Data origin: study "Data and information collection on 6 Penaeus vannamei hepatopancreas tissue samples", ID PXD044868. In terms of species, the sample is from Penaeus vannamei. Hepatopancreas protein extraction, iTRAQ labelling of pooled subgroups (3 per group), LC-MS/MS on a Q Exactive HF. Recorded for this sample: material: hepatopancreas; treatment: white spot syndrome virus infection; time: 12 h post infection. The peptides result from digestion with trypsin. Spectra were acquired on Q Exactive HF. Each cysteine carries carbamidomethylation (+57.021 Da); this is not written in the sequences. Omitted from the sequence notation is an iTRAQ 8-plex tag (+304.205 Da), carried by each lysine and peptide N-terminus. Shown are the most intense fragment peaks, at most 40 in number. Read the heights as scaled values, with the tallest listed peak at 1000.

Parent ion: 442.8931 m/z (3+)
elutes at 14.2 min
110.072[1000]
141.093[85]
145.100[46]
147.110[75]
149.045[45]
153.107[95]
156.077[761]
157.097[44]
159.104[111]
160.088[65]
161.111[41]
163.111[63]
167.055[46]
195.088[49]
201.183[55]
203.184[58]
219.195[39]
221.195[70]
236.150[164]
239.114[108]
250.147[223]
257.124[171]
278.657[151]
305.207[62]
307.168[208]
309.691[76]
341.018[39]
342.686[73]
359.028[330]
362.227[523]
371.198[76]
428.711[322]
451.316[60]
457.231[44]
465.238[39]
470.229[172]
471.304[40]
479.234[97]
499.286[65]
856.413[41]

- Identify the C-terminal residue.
  H, that is, histidine.

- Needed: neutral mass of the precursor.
  Multiplying (m/z − 1.00728) by 3 gives a neutral mass of 1325.657 Da.

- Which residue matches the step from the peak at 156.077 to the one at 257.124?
  Delta = 101.047; match: threonine (T) (residue mass 101.048).

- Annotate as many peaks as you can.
  * 156.08 = y1 +H
* 257.12 = y2 +T
* 362.23 = b1 +G
* 499.29 = b2 +H
* 250.15 = b2 2+
* 278.66 = b3 2+ +G
* 307.17 = b4 2+ +G
* 342.69 = b5 2+ +A
* 371.20 = b6 2+ +G
* 856.41 = b7 +D
* 428.71 = b7 2+
* 479.23 = b8 2+ +T
* 239.11 = y2-H2O
* 470.23 = b8-H2O 2+
* 110.07 = immonium H
* 305.21 = tag ion

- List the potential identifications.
  1) GHGGAGDTLTH	very high

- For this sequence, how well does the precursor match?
  theoretical_mz=442.8950; error=-4.2 ppm.